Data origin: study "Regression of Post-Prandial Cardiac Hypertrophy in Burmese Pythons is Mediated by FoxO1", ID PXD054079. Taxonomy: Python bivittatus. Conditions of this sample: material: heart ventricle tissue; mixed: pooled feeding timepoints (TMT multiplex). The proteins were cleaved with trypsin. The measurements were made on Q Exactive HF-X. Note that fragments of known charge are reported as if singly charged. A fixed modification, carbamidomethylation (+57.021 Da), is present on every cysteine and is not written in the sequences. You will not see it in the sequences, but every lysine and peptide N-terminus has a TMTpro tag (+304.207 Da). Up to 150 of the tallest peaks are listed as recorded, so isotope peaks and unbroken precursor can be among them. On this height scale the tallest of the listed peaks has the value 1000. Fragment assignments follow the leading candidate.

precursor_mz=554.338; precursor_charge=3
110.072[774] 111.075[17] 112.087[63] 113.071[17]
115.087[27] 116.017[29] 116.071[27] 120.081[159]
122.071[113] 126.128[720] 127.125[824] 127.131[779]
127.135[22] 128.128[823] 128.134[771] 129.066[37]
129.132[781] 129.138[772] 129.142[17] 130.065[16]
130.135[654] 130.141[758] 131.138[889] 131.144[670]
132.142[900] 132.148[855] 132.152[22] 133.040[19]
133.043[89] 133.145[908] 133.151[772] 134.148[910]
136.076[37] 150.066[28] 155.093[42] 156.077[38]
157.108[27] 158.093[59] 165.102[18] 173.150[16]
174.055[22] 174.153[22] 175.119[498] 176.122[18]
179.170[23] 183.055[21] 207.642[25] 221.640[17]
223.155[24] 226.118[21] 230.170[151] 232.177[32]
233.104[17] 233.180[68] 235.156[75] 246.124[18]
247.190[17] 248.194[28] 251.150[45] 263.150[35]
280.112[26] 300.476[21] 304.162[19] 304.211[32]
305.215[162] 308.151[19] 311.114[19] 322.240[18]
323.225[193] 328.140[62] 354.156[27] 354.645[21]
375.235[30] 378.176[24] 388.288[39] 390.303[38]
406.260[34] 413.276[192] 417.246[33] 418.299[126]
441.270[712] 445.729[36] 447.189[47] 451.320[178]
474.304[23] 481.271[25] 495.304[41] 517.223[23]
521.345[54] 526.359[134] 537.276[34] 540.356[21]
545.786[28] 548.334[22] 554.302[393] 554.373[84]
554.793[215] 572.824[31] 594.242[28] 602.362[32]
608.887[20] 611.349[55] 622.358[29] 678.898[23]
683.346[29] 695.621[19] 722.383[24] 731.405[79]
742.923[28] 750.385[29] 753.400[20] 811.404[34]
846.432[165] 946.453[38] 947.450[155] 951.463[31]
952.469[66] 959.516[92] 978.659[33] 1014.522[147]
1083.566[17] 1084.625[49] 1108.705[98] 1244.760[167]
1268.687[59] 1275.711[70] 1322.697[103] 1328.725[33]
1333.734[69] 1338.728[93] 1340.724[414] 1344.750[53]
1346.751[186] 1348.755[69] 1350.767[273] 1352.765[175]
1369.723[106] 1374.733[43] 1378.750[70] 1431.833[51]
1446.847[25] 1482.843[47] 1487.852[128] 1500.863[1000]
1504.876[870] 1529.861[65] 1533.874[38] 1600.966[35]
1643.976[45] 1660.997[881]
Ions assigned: immonium H 110.072 | immonium H isotope 111.075 | immonium R-NH3 112.087 | reporter 126.128 | reporter 127.125 | reporter 127.131 | reporter 127.135 | reporter 128.128 | reporter 128.134 | reporter 129.132 | reporter 129.138 | reporter 129.142 | reporter 130.135 | reporter 130.141 | reporter 131.138 | reporter 131.144 | reporter 132.142 | reporter 132.148 | reporter 132.152 | reporter 133.145 | reporter 133.151 | reporter 134.148 | y(1)-H2O 157.108 | y(1)-NH3 158.093 | y(1) 175.119 | y(1) isotope 176.122 | y(2) 304.162 | whole tag 305.215 | a(1) 390.303 | y(3) 417.246 | b(1) 418.299 | y(4)-NH3 537.276 | precursor-H2O³⁺ 548.334 | y(7)²⁺ 622.358 | y(5) 683.346 | y(6) 811.404 | b(3) 978.659 | b(5) 1244.760 | precursor 1660.997
Leading candidate: LKQEHIER, strong
Elemental formula: C61[13C]14H127N17[15N]4O20; Calculated monoisotopic mass: 1659.9917 Da; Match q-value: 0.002; Species: Python bivittatus; Observed mass: 1659.992 Da